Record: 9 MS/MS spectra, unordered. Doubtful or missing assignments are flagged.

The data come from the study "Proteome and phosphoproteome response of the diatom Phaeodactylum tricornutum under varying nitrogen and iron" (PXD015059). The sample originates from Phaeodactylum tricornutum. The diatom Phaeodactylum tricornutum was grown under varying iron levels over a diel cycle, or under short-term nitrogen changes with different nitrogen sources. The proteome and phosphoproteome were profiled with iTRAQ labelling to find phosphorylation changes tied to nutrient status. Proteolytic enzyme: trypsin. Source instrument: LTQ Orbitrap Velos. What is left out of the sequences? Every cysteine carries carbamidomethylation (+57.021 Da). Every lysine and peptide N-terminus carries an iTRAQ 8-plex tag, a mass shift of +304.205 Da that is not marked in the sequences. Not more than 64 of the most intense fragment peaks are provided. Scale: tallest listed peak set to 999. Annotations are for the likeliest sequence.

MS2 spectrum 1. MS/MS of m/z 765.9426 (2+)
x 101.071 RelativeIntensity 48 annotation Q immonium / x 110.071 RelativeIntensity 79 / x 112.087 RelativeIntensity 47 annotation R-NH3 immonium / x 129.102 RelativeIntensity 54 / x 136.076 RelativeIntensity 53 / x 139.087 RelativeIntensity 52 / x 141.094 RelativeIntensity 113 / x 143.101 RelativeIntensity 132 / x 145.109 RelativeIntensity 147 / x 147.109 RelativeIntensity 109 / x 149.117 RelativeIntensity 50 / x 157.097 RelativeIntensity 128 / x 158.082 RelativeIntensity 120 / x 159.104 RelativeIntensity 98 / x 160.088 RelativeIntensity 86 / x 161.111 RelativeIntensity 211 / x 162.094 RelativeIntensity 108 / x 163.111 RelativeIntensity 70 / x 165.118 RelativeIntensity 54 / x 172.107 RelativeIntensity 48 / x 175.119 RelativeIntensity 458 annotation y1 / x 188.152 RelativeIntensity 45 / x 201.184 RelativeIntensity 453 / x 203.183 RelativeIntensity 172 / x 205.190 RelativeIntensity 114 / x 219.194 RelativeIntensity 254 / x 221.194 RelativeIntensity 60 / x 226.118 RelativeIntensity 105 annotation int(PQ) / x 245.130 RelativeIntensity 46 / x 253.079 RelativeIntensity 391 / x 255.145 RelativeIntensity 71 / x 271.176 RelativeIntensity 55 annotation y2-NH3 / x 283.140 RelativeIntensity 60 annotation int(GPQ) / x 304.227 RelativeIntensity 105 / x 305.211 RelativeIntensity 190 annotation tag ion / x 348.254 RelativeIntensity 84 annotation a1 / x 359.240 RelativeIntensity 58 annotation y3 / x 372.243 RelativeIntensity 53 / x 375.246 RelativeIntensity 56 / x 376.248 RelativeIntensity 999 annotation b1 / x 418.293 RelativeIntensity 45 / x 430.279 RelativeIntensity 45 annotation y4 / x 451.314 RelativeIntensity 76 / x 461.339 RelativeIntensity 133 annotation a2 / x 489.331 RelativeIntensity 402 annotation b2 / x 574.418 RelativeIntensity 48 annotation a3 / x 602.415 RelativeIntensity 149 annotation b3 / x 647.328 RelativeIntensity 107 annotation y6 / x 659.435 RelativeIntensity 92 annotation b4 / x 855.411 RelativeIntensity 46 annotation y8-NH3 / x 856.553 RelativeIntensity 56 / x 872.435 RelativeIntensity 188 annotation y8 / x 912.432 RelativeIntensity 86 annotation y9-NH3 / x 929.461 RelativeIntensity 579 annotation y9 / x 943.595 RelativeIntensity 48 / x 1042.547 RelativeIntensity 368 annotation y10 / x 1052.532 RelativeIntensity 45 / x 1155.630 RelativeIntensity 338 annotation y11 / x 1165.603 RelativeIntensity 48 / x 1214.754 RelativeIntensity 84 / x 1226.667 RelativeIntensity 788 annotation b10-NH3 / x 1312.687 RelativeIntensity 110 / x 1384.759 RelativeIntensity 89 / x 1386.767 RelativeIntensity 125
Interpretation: ALLGPQGCAALR
Probability correct: 0.99
Molecular formula: C59[13C]7H115N20[15N]O18S | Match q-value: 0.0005 | Protein: Uncharacterized protein (PHATRDRAFT_50451, B7GE59) | Neutral mass: 1529.871 Da

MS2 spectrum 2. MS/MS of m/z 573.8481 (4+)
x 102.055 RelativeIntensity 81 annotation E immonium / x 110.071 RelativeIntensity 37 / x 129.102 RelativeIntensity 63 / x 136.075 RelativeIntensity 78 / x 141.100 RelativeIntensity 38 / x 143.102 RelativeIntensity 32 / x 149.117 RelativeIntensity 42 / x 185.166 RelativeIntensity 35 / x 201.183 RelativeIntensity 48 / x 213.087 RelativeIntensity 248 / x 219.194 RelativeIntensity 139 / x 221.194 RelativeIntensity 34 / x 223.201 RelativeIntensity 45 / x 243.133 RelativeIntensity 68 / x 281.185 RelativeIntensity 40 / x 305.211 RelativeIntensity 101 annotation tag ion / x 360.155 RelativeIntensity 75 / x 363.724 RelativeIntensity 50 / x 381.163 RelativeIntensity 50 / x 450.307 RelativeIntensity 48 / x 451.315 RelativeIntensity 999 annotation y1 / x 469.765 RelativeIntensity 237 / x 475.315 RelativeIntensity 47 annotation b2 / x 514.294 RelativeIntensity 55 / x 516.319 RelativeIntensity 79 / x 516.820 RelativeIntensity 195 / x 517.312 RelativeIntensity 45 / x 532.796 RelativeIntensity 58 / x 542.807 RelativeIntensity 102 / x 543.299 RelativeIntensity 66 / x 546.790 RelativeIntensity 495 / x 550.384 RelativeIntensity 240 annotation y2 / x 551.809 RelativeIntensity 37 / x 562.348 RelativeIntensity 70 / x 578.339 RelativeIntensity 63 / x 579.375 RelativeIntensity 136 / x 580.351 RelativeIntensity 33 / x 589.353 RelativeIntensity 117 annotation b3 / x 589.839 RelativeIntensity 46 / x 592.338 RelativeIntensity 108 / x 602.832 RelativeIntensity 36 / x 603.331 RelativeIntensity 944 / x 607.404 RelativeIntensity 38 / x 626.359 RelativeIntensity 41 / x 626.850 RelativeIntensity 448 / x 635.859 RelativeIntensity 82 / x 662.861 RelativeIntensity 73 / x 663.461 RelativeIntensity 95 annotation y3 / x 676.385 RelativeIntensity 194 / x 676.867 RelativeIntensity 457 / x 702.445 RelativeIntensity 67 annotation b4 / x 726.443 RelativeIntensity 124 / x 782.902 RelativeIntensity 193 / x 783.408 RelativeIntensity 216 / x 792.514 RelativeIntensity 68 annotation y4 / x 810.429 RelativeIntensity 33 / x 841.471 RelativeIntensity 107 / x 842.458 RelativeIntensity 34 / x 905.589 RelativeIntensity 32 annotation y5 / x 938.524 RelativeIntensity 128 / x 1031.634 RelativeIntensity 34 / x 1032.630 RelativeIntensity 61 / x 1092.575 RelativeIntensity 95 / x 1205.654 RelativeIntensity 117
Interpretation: AVNLGTGQGVSVLELVK
Probability correct: 0.99
Molecular formula: C88[13C]14H178N26[15N]2O30 | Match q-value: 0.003 | Protein: UDP-glucose 4-epimerase (GALE1, B5Y3S0) | Neutral mass: 2291.363 Da

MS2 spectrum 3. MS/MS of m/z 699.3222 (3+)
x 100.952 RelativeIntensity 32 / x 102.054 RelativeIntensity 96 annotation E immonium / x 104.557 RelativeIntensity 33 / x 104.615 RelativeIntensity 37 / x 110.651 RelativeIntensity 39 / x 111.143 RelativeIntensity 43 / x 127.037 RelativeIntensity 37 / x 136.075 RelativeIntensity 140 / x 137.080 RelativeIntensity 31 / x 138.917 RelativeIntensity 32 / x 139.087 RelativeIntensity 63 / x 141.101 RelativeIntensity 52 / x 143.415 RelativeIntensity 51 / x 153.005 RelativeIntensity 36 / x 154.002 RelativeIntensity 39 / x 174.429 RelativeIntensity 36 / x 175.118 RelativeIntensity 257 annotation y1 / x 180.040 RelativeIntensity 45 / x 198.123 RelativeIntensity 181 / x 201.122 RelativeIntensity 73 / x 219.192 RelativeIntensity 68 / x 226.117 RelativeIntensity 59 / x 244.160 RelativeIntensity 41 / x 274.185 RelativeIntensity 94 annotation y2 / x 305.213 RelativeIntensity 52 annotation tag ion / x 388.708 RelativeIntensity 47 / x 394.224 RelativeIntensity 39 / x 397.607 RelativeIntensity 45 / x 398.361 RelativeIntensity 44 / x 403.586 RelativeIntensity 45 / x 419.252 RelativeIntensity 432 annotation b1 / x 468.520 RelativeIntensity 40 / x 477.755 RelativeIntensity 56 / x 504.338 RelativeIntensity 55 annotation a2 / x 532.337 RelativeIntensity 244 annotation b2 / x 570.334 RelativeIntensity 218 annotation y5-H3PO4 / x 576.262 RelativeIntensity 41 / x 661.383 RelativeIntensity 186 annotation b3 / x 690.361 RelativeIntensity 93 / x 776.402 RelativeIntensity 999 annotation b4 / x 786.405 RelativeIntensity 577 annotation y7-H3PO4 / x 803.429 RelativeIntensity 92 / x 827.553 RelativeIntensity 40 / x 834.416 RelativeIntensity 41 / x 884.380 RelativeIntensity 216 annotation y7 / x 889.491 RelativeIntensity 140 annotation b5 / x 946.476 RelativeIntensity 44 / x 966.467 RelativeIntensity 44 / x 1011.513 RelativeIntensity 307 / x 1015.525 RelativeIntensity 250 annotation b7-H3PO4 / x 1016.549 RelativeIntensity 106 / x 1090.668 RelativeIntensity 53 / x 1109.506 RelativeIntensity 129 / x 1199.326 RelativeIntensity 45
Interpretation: NLEDIGS[Phospho]VSENS[Phospho]LVR
Probability correct: 0.98
Molecular formula: C74[13C]7H140N23[15N]O36P2 | Protein: LCTP l-lactate permease (PHATRDRAFT_48999, B7G958) | Neutral mass: 2094.945 Da

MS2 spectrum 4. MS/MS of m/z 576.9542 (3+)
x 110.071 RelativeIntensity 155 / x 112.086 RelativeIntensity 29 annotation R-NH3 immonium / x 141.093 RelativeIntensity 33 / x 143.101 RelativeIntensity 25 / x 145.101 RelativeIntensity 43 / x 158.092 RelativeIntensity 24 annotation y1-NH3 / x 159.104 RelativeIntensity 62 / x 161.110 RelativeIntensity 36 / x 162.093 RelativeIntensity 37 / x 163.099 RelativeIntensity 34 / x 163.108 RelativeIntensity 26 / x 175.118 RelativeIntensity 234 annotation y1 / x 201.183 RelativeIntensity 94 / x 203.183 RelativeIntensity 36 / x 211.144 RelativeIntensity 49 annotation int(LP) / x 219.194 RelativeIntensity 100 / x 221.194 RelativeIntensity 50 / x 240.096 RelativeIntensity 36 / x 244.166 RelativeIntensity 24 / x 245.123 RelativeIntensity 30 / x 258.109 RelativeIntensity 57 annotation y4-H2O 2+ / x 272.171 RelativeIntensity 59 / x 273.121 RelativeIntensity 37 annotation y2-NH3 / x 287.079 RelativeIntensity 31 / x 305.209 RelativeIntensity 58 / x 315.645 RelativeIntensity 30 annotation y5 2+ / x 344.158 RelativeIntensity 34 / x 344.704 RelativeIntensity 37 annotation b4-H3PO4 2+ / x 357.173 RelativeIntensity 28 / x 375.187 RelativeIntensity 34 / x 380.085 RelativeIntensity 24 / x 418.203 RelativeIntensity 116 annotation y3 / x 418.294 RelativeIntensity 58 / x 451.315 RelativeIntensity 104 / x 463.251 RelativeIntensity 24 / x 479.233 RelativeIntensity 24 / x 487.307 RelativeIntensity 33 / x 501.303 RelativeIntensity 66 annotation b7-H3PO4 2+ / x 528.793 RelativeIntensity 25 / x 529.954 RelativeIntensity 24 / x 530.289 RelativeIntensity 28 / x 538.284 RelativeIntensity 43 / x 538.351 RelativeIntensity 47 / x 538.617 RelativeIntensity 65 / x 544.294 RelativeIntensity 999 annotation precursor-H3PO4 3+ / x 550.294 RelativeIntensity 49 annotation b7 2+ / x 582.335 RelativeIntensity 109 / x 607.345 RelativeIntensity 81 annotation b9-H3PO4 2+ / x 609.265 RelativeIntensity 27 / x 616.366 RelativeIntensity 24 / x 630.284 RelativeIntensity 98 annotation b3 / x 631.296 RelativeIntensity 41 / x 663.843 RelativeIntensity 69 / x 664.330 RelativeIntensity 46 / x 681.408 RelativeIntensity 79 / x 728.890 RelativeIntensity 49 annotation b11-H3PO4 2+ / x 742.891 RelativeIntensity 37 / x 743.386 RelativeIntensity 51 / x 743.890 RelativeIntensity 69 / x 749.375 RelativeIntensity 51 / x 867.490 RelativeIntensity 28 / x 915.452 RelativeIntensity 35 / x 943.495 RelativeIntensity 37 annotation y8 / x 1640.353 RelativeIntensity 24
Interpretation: T[Phospho]GSRSLLPDQDR
Probability correct: 0.45
Alternative assignments: TGS[Phospho]RSLLPDQDR, 0.40; TGSRS[Phospho]LLPDQDR, 0.05
Too few site-determining ions to place the modification firmly.
Protein: Glycosyltransferase family 32 protein (PTTT1_LOCUS792, A0A8J9RYQ8) | Neutral mass: 1727.841 Da

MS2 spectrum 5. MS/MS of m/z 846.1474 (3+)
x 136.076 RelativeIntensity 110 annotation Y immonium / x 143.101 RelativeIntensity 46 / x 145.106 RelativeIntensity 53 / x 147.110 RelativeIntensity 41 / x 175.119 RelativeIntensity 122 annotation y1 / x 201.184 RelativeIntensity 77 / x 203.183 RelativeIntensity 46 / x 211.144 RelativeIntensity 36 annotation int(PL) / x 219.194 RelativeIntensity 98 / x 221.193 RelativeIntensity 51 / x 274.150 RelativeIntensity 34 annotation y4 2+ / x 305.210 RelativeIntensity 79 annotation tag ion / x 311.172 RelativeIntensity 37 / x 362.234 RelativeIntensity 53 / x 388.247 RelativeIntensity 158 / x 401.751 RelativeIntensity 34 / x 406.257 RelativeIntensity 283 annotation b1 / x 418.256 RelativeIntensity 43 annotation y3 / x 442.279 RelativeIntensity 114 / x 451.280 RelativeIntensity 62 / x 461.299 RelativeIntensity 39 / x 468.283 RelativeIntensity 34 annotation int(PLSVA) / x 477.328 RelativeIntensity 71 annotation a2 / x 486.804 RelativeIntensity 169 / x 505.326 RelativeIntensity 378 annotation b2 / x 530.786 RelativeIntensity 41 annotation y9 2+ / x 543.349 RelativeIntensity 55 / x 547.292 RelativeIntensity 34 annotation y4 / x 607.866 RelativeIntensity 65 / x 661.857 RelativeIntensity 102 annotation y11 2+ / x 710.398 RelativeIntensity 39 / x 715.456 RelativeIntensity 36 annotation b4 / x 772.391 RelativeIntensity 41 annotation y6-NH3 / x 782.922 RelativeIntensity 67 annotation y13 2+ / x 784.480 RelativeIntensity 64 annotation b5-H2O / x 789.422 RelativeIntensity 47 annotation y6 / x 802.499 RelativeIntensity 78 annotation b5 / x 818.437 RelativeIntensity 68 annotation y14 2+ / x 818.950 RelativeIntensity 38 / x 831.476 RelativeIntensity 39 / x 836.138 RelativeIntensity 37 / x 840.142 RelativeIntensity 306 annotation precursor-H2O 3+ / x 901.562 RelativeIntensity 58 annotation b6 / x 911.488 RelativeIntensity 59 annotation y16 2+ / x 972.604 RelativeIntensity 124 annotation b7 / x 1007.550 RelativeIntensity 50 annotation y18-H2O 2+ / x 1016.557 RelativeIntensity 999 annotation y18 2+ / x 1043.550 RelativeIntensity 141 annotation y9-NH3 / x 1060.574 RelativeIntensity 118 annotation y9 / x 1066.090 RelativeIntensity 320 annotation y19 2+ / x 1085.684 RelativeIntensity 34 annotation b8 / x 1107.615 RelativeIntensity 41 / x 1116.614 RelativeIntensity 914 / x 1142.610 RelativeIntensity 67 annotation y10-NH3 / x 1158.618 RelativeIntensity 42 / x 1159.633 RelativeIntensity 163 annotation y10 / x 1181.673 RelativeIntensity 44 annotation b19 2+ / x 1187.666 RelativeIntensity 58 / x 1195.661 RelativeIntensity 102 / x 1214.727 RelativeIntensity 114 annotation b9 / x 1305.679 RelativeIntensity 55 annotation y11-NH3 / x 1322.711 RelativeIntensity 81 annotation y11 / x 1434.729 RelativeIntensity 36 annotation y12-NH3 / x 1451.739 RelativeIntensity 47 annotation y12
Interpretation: TVPLSVALEYVGTILEESRR
Probability correct: 0.99
Molecular formula: C106[13C]7H190N29[15N]O35 | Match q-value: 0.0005 | Protein: Uncharacterized protein (PTTT1_LOCUS4270, A0A8J9X0L4) | Neutral mass: 2535.420 Da

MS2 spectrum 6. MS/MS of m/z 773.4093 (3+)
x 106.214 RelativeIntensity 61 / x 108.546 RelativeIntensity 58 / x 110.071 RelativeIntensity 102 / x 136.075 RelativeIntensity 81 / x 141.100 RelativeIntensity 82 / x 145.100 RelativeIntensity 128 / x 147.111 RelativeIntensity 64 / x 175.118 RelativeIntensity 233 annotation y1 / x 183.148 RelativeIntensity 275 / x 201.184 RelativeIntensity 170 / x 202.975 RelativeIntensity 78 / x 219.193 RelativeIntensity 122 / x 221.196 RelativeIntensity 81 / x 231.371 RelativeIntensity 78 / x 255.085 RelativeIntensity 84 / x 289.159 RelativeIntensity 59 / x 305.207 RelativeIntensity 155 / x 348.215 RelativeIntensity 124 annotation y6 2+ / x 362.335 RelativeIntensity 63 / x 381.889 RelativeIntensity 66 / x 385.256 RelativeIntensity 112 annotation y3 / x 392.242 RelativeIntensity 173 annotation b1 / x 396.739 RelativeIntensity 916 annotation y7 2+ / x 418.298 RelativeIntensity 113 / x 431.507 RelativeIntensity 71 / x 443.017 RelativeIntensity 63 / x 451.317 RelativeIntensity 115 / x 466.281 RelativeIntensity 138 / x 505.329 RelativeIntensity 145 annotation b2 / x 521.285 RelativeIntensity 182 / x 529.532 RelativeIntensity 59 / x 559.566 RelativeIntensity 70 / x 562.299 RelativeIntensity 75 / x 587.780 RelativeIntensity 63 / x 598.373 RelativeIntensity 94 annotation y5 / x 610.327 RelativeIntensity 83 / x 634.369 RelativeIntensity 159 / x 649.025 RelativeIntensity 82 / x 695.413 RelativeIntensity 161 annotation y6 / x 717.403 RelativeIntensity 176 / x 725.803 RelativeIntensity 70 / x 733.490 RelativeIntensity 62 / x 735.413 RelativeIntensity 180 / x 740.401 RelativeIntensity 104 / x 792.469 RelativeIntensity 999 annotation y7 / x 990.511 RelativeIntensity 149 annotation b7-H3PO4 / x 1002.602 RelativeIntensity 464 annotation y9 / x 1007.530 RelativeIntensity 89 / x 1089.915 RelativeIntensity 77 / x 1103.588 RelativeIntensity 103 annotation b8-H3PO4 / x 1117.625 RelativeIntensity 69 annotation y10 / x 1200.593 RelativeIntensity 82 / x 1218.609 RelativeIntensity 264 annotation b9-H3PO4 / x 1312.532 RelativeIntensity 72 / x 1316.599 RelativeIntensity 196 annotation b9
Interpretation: SIS[Phospho]QSNSLDPIPPNVPLR
Probability correct: 0.40
Alternative assignments: SISQS[Phospho]NSLDPIPPNVPLR, 0.40; SISQSNS[Phospho]LDPIPPNVPLR, 0.15
Too few site-determining ions to place the modification firmly.
Protein: Uncharacterized protein (PHATR_46709, B5Y3J3) | Neutral mass: 2317.206 Da

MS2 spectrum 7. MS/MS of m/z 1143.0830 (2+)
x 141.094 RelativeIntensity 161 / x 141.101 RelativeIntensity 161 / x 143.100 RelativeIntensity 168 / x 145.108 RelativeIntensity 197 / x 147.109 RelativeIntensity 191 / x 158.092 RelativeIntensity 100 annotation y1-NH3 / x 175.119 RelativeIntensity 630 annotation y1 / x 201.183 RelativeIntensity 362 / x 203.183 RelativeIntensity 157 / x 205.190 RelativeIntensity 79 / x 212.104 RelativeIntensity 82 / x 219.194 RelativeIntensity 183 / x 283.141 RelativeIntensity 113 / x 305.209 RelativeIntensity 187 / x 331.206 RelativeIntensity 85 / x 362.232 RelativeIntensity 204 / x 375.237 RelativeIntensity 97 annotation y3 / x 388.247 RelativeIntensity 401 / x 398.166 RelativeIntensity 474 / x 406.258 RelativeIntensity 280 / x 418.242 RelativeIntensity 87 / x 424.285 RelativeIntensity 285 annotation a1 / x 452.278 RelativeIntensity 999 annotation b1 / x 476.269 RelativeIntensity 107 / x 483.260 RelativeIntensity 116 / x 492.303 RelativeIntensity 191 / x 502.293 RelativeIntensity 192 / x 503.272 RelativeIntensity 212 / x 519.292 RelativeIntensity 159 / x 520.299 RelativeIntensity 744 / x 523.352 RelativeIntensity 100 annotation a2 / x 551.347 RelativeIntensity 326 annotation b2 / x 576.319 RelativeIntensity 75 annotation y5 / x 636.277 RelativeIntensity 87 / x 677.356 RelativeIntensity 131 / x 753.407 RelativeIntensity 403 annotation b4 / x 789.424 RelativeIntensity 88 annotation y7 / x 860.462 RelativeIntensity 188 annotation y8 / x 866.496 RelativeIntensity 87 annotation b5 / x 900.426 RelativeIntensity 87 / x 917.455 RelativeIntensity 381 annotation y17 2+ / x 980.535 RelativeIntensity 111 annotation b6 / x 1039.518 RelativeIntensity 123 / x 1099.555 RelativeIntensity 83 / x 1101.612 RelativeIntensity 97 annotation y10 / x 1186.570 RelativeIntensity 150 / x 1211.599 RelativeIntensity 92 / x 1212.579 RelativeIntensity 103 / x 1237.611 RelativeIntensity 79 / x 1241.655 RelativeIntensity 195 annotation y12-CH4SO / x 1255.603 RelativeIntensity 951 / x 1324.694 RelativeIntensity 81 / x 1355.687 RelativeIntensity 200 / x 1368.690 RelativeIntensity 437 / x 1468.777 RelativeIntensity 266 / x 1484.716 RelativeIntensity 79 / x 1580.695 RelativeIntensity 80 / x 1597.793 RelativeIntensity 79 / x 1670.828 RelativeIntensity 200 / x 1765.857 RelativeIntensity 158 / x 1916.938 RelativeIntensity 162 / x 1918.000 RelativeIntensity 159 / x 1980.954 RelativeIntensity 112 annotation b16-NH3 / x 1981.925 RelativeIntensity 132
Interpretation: FVSDINGM[Oxidation]QIANVSNSLR
Probability correct: 0.90
Molecular formula: C90[13C]7H161N28[15N]O32S | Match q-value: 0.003 | Protein: RRM domain-containing protein (PHATRDRAFT_47737, B7G4Q6) | Neutral mass: 2284.151 Da

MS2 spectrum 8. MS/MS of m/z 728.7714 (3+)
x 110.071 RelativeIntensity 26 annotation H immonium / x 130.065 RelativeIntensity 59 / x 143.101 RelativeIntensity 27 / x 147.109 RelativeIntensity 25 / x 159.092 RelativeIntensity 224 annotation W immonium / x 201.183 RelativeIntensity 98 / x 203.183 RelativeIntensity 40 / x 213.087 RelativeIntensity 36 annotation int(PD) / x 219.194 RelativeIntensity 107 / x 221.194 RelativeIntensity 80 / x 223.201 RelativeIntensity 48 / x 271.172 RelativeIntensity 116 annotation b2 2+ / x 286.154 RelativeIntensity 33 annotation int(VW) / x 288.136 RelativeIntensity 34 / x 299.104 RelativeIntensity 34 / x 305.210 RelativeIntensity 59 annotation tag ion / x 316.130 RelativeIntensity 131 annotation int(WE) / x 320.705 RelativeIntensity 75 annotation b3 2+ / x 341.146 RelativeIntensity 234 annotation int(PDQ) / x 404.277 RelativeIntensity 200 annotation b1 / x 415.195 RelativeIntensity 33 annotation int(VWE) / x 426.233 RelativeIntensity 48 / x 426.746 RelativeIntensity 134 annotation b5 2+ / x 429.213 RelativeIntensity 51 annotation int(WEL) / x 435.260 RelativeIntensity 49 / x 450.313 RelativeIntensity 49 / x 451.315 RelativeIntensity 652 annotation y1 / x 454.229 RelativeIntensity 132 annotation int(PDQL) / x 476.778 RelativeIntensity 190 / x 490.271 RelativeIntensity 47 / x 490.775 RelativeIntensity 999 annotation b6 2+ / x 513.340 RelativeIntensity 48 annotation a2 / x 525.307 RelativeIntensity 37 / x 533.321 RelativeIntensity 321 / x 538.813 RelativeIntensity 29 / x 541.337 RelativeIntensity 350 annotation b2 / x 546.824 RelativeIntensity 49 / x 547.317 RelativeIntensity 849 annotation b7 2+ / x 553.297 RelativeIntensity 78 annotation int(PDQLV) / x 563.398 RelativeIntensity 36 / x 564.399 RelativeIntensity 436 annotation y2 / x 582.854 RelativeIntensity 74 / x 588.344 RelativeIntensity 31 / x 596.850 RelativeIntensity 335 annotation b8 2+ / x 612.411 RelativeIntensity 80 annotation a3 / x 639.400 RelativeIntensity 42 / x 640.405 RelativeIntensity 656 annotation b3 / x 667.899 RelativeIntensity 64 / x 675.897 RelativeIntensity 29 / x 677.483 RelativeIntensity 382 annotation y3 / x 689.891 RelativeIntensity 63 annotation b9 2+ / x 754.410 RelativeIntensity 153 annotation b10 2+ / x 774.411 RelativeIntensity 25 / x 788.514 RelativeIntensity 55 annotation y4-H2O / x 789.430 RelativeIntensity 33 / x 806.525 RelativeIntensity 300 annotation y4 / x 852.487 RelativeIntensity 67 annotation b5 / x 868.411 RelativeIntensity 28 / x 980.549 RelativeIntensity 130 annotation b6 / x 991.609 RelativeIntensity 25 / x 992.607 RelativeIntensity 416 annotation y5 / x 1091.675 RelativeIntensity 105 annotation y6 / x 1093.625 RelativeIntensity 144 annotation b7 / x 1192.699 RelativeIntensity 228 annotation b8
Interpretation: VHVPDQLVWELIK
Probability correct: 0.99
Molecular formula: C89[13C]14H166N24[15N]2O25 | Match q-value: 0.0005 | Protein: Ribosomal eL28/Mak16 domain-containing protein (PTTT1_LOCUS44588, A0A8J9SD54) | Neutral mass: 2183.292 Da

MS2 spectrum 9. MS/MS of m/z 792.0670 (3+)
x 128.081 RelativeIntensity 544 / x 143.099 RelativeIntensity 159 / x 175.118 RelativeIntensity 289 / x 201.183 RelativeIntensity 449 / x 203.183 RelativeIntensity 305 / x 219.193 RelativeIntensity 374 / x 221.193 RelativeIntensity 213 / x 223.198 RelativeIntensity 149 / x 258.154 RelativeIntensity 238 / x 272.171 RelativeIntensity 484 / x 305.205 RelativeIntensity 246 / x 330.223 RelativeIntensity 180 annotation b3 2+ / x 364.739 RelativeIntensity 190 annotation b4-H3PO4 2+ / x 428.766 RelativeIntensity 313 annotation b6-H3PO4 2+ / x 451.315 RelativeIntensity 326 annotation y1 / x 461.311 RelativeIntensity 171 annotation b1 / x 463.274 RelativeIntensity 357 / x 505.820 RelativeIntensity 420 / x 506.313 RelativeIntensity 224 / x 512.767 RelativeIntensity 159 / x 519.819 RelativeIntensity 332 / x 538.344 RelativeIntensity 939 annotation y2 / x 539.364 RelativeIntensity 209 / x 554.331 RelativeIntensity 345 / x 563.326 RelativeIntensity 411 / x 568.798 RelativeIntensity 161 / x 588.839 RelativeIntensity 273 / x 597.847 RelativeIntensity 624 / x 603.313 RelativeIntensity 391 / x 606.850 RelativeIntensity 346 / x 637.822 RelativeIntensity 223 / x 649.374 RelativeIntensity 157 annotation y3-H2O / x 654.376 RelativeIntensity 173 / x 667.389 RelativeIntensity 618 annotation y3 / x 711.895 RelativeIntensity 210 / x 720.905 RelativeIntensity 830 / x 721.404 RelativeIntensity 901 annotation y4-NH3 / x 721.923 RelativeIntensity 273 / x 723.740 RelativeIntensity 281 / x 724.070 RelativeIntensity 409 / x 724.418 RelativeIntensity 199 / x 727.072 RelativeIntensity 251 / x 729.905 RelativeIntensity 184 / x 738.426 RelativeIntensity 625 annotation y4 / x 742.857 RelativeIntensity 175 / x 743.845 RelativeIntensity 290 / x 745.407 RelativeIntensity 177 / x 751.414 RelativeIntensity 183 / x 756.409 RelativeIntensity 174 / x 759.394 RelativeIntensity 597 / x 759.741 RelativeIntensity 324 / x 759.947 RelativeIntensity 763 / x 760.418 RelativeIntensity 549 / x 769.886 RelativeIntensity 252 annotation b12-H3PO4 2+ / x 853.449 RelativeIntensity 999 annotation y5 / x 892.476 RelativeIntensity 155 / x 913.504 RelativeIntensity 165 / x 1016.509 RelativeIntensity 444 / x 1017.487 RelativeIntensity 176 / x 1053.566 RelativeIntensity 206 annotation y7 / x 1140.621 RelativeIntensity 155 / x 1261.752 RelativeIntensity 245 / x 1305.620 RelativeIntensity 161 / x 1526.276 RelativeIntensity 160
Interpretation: RVVS[Phospho]AGS[Phospho]LSSLDAESK
Probability correct: 0.60
Alternative assignments: RVVS[Phospho]AGSLS[Phospho]SLDAESK, 0.35
Too few site-determining ions to place the modification firmly.
Protein: 1,3-beta-glucan synthase (BGS1, B7FQP6) | Neutral mass: 2373.179 Da